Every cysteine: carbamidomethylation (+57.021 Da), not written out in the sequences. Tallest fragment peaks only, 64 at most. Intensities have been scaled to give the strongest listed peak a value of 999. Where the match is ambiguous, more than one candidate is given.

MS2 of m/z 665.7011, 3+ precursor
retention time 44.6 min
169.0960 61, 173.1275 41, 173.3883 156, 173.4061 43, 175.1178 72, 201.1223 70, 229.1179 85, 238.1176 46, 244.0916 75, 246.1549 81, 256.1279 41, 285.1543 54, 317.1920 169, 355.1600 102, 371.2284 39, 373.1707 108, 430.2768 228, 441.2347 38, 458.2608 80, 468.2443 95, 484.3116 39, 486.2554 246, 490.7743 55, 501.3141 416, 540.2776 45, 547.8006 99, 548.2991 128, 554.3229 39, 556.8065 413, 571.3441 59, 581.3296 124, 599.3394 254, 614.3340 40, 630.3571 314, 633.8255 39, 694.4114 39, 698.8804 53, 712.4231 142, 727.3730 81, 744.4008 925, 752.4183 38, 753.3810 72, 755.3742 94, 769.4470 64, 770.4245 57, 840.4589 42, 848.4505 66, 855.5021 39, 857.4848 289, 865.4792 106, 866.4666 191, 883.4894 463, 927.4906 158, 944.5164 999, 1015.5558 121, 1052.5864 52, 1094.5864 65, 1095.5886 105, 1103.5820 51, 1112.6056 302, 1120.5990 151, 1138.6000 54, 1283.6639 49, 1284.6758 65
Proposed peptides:
* IDGSLLLGNPASINEALAAR, almost certain
PTMs: none
Precursor error: +0.9 ppm
Explained intensity: 89%
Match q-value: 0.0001
Protein match: NADH-quinone oxidoreductase (nqo3, A0A0D8FYQ4)
Position in protein: 357-376
Precursor neutral mass: 1994.081 Da
Order taken from the database: I1-D2, G3-S4
Identified fragments: 175.1178 y1, 246.1549 y2, 317.1920 y3, 430.2768 y4, 501.3141 y5, 630.3571 y6, 744.4008 y7, 857.4848 y8, 944.5164 y9, 1015.5558 y10, 1112.6056 y11, 556.8065 y11^2, 1283.6639 y13, 698.8804 y14^2, 229.1179 b2, 373.1707 b4, 486.2554 b5, 599.3394 b6, 712.4231 b7, 769.4470 b8, 883.4894 b9, 1138.6000 b12, 727.3730 y7-NH3, 840.4589 y8-NH3, 927.4906 y9-NH3, 1094.5864 y11-H2O, 1095.5886 y11-NH3, 547.8006 y11-H2O^2, 548.2991 y11-NH3^2, 633.8255 y13-NH3^2, 355.1600 b4-H2O, 468.2443 b5-H2O, 581.3296 b6-H2O, 694.4114 b7-H2O, 865.4792 b9-H2O, 866.4666 b9-NH3, 1120.5990 b12-H2O, 201.1223 a2, 458.2608 a5, 571.3441 a6, 169.0960 PA internal, 238.1176 PAS-H2O internal, 244.0916 NE internal, 256.1279 PAS internal, 285.1543 LGN internal, 371.2284 GSLL internal, 1284.6758 y13 iso1

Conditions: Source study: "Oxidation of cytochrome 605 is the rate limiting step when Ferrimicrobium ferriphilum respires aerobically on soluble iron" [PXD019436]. The sample was obtained from Ferrimicrobium acidiphilum DSM 19497. Sample details: run type: fraction series; strain: DSM 19497; material: cells; fraction: basic reverse phase fraction 02. The peptides come from proteins digested with trypsin. MS/MS on Orbitrap Fusion, fragmentation by HCD.